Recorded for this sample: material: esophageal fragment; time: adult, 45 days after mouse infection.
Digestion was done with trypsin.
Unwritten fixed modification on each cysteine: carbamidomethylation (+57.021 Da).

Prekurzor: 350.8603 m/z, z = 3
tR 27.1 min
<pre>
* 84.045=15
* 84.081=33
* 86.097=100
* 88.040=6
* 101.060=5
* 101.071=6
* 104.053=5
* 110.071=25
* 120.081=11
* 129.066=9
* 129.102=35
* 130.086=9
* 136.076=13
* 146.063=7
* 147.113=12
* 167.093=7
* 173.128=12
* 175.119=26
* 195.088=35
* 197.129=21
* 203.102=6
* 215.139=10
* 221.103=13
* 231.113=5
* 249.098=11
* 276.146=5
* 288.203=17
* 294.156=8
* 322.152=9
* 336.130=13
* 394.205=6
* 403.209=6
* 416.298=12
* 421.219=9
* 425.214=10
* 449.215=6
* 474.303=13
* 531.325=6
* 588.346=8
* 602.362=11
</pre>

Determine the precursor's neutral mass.
Computed: 1049.559 Da. Method: (m/z − 1.00728) × 3.

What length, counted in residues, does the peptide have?
The peptide is 9 residues long.

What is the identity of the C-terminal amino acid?
The residue is arginine (R).

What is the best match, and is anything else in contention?
(pyro)-QHSLADKIR
Conf.: high
Alternatives: none

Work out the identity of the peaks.
ion	m/z
a(1)	84.045
K-NH3 immonium	84.081
L/I immonium	86.097
D immonium	88.040
Q immonium	101.071
H immonium	110.071
y(1)	175.119
a(2)	221.103
b(2)	249.098
y(2)	288.203
b(3)	336.130
y(3)	416.298
a(4)	421.219
b(4)	449.215
y(4)	531.325
y(5)	602.362